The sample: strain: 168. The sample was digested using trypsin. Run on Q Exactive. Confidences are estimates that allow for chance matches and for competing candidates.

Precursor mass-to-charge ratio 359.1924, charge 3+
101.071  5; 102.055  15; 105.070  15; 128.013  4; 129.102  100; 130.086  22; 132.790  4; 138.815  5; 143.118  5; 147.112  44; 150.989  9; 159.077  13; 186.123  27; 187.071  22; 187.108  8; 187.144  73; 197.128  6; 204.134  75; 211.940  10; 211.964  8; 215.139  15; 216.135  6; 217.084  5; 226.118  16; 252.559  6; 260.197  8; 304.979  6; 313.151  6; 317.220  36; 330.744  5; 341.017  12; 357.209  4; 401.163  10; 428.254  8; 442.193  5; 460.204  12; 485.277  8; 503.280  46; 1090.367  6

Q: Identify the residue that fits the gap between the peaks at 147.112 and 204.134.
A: Subtraction gives 57.022, which matches the residue mass of glycine (G) (57.021).

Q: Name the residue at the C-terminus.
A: Lysine [K].

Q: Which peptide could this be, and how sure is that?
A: SKDELGELGK
Probability: 0.99
Not ruled out: none in contention

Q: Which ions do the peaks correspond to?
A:
- y1-H2O, 129.102
- y2, 204.134
- y5, 503.280
- y1, 147.112
- y3, 317.220
- y2-H2O, 186.123
- GE internal, 187.071
- y1-NH3, 130.086
- Imm-E, 102.055
- GE-CO internal, 159.077
- b4, 460.204
- y4-H2O, 428.254
- y2-NH3, 187.108
- y5-H2O, 485.277
- b2, 216.135
- b3-H2O, 313.151
- b4-H2O, 442.193

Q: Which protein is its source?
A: Methyl-accepting chemotaxis protein McpA (mcpA, P39214), residues 332 to 341.

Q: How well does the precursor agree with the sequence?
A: The m/z should be 359.1925 in theory, so the error is -0.3 ppm.

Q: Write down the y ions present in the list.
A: y1, y2, y3 and y5.

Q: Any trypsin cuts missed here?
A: Uncut after K2; total 1.